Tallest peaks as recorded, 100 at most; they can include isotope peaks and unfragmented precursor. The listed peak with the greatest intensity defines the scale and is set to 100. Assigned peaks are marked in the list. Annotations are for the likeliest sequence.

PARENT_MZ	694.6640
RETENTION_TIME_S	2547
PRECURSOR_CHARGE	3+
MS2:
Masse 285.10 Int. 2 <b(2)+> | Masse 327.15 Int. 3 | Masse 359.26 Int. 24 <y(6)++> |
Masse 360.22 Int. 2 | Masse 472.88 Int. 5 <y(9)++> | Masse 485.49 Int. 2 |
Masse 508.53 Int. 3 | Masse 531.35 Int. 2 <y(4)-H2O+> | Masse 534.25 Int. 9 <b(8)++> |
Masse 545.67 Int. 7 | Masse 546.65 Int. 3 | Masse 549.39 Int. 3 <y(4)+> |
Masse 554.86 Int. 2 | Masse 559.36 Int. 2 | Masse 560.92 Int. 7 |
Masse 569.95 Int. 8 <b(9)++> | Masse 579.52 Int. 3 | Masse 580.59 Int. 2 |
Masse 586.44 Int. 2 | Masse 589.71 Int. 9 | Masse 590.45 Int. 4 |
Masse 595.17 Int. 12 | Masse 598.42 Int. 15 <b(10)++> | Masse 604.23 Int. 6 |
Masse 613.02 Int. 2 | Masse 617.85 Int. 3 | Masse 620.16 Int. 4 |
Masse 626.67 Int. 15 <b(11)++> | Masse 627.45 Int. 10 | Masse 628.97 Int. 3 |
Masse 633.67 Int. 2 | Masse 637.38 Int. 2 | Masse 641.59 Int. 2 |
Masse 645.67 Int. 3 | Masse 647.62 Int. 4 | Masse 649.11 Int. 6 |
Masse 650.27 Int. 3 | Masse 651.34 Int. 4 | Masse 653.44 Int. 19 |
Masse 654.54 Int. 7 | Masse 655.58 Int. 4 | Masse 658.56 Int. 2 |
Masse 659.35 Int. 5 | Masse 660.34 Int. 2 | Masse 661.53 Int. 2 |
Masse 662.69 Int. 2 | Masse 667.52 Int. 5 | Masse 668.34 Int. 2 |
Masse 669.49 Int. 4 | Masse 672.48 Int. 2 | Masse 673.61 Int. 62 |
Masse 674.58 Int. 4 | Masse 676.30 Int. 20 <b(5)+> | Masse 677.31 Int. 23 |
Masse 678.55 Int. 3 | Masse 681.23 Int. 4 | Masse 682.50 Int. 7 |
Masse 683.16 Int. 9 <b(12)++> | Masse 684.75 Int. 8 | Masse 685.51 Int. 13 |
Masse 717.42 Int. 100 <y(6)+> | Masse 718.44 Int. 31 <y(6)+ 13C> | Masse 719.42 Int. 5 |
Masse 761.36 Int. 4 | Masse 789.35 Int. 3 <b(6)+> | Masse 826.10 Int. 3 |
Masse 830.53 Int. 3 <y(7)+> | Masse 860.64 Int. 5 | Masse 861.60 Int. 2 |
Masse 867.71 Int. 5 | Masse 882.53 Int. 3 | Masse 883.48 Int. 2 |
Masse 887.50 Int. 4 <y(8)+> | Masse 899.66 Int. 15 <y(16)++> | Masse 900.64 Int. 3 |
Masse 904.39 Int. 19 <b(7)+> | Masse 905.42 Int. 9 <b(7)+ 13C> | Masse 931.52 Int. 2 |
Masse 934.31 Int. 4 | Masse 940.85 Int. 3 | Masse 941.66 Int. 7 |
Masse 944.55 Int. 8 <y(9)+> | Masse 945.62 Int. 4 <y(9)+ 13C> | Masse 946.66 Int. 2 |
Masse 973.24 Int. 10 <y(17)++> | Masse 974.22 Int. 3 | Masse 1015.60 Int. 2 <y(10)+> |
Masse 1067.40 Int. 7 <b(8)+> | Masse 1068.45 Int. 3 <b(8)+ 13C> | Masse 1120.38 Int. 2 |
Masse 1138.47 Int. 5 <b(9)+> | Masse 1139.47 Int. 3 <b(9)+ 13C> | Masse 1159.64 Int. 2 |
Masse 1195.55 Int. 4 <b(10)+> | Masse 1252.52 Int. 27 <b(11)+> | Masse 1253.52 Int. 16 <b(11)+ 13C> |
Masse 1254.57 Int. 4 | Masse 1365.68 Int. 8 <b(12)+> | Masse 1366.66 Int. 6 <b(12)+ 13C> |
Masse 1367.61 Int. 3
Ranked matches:
#1 HFM(ox)EDLDYAGGIPAVM(ox)KR | 99%
Calculated monoisotopic mass: 2080.9710 Da | Mass error: -0.4 ppm | Measured neutral mass: 2080.970 Da

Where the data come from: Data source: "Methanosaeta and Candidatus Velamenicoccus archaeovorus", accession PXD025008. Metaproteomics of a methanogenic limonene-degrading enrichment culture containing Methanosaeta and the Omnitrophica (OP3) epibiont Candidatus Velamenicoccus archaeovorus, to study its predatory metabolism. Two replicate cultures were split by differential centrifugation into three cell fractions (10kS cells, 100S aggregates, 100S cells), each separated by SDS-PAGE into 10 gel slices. Experimental condition: run type: fraction series; organism: Methanosaeta and Candidatus Velamenicoccus archaeovorus (enrichment culture); material: cells; medium: methanogenic medium with limonene as carbon source; extract: 10 000 S pellet (10kS cells); fraction: gel slice 01. The peptides result from digestion with trypsin. These are CID spectra acquired on LTQ Orbitrap Velos. Expect fragment mass errors of up to 0.5 m/z.